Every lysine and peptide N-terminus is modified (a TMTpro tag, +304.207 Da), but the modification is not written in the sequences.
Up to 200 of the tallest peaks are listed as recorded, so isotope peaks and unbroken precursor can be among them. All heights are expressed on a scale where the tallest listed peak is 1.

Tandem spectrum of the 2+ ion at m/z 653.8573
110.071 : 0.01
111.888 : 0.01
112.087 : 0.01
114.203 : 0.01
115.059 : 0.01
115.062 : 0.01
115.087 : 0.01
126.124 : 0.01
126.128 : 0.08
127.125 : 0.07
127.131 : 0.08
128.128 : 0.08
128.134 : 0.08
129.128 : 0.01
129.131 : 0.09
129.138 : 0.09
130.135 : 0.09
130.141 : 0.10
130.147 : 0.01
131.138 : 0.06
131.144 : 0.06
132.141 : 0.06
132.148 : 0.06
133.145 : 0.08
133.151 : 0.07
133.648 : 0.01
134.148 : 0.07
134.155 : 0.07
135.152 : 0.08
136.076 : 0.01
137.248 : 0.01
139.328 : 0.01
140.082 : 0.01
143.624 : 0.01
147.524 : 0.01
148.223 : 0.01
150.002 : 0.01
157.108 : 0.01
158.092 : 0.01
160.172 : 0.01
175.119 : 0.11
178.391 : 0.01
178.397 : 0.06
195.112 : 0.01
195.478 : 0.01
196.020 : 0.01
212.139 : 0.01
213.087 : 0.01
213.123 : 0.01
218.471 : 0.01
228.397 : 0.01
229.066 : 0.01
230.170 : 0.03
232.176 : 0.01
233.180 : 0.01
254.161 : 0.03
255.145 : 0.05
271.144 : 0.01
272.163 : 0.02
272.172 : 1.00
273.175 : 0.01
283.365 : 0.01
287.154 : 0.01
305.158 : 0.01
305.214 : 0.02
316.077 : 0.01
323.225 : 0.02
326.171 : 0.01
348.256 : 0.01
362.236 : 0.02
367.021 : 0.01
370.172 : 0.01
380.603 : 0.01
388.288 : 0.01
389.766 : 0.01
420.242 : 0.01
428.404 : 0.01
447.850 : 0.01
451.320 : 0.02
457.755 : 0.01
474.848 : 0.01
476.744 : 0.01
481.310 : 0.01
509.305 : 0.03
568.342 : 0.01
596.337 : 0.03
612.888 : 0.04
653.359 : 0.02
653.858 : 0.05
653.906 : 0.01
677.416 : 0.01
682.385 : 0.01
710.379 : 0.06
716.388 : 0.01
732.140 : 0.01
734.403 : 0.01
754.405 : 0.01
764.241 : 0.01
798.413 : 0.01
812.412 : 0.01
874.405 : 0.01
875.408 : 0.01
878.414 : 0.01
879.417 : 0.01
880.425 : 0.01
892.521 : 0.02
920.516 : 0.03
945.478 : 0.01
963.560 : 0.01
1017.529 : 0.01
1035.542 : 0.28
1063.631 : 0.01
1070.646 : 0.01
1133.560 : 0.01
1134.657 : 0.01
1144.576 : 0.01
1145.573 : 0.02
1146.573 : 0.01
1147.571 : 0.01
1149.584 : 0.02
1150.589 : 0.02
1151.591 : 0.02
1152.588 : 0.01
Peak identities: 175.12 = y1 +R, 272.17 = y2 +P, 798.41 = y8, 945.48 = y9 +F, 362.24 = b1 +G, 509.31 = b2 +F, 596.34 = b3 +S, 710.38 = b5 +GG, 920.52 = b7 +PL, 1035.54 = b8 +D, 157.11 = y1-H2O, 158.09 = y1-NH3, 254.16 = y2-H2O, 255.15 = y2-NH3, 370.17 = y3-NH3, 1017.53 = b8-H2O, 481.31 = a2, 568.34 = a3, 682.39 = a5, 892.52 = a7, 653.86 = precursor++, 213.09 = internal DP, 326.17 = internal PLD, 112.09 = immonium R-NH3, 305.21 = intact tag, 126.12 = reporter, 126.13 = reporter, 127.13 = reporter, 127.13 = reporter, 128.13 = reporter, 128.13 = reporter, 129.13 = reporter, 129.13 = reporter, 129.14 = reporter, 130.14 = reporter, 130.14 = reporter, 130.15 = reporter, 131.14 = reporter, 131.14 = reporter, 132.14 = reporter, 132.15 = reporter, 133.15 = reporter, 133.15 = reporter, 134.15 = reporter, 134.16 = reporter, 135.15 = reporter, 273.18 = y2 13C
Proposed peptide: GFSGGPLDPR (99%)
Precursor mass error: -0.1 ppm; Intensity explained: 84%; Bonds covered: 7 of 9; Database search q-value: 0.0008; Protein's organism: Saccharomyces cerevisiae; Neutral mass: 1305.700 Da

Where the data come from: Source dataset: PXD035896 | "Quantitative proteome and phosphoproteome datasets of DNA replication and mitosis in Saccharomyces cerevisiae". Organism of origin: Saccharomyces cerevisiae. Cells harvested by centrifugation, rinsed with 20% TCA, digested, TMT-labelled and multiplexed; proteome and phosphopeptide-enriched fractions analysed on Orbitrap Fusion Lumos and Orbitrap Eclipse. Recorded for this sample: strain: W303; material: cells; genotype: wild type; medium: YEPD (yeast extract, peptone, glucose); method: TMT isobaric labelling. Proteolysis: trypsin. The fragments were produced by HCD.